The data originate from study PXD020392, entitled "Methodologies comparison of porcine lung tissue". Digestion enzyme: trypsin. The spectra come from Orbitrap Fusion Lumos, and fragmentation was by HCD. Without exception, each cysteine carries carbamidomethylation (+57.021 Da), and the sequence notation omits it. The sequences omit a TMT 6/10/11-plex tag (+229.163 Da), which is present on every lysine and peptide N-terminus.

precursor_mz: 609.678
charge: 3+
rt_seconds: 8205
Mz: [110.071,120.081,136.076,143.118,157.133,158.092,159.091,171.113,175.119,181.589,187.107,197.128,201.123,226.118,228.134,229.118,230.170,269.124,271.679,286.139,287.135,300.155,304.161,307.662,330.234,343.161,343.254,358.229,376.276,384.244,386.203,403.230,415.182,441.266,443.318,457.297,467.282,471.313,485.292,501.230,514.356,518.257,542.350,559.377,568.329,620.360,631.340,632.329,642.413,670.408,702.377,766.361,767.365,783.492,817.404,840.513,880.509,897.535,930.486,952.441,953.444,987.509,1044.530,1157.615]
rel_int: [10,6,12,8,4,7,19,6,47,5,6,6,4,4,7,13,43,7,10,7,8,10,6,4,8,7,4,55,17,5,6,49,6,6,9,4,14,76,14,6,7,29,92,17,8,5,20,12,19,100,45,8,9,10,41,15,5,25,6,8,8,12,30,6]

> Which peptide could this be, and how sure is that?
#1 QLAQLGGLDAIDVER, probability 99%

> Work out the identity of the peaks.
internal LG-CO	143.118
y1-NH3	158.092
internal LG	171.113
y1	175.119
internal LD-CO	201.123
internal LGG	228.134
internal LD	229.118
whole tag	230.170
internal GLD	286.139
y2-NH3	287.135
internal LDA	300.155
y2	304.161
y5-NH3^2	307.662
a1	330.234
internal GGLD	343.161
b1	358.229
y3-NH3	386.203
y3	403.230
internal DAID	415.182
a2	443.318
b2	471.313
y4-NH3	501.230
a3	514.356
y4	518.257
b3	542.350
y5	631.340
a4	642.413
b4	670.408
y6	702.377
b5	783.492
y7	817.404
b6	840.513
b7-NH3	880.509
b7	897.535
y8	930.486
y9	987.509
y10	1044.530
y11	1157.615

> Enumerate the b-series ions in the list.
b1, b2, b3, b4, b5, b6 and b7.

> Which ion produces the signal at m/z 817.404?
The peak at m/z 817.404 belongs to y7, i.e. the last 7 residues (DAIDVER), charge 1+.

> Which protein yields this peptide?
ADP-ribosylhydrolase ARH1 (ADPRH, A0A8D0TF47), residues 41 to 55 (other genes whose proteins hold it: 1).